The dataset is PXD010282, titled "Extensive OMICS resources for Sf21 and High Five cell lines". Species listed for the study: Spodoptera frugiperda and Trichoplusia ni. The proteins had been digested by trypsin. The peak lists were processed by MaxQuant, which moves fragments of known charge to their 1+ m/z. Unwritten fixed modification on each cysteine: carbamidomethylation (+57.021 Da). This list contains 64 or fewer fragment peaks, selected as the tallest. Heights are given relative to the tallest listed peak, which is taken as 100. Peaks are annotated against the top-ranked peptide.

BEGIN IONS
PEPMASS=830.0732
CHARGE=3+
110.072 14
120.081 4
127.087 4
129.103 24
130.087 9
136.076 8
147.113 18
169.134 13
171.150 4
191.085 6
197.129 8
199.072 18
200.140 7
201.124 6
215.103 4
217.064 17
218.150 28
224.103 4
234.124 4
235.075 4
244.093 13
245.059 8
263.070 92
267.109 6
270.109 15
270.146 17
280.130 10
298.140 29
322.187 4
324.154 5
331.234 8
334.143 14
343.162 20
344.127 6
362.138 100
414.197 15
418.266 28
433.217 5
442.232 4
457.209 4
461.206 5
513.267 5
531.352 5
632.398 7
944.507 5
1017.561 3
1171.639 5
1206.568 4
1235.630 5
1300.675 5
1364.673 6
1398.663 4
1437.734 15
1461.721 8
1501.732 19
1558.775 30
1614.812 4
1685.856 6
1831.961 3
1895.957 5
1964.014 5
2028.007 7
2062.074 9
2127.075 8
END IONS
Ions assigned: y1+ (147.113); y2+ (218.150); y3+ (331.234); y4+ (418.266); y5+ (531.352); y6+ (632.398); y9+ (1017.561); y11+ (1235.630); y12+ (1364.673); y13+ (1501.732); y14+ (1614.812); y15+ (1685.856); y18+ (2028.007); y19+ (2127.075); b2+ (263.070); b3+ (362.138); b4+ (461.206); y1-H2O+ (129.103); y1-NH3+ (130.087); y2-H2O+ (200.140); y2-NH3+ (201.124); y11-CH4SO+ (1171.639); y12-CH4SO+ (1300.675); y13-CH4SO+ (1437.734); y17-NH3+ (1895.957); y18-CH4SO+ (1964.014); b2-CH4SO+ (199.072); b2-H2O+ (245.059); b3-CH4SO+ (298.140); b3-H2O+ (344.127); a2+ (235.075); a3+ (334.143); int DV (215.103); int DQ (244.093); int HE (267.109); int AIH (322.187); int VDQ (343.162); int DQVA (414.197); int VVDQ (442.232); imm H (110.072)
Sequence: M[Oxidation]DVVDQVAIHEAM[Oxidation]EQQTISIAK - very high, 99%
Mods: oxidation on M1 and oxidation on M13
Chemical formula: C104H174N28O38S2
Calculated mass: 2487.1985 Da
Share of listed intensity explained: 75%
Bonds covered: 15 of 21
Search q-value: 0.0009
Taxon: Spodoptera frugiperda
Measured neutral mass: 2487.198 Da
Order not fixed by the main ion series: M1-D2, D5-V7, A12-M13, E14-Q16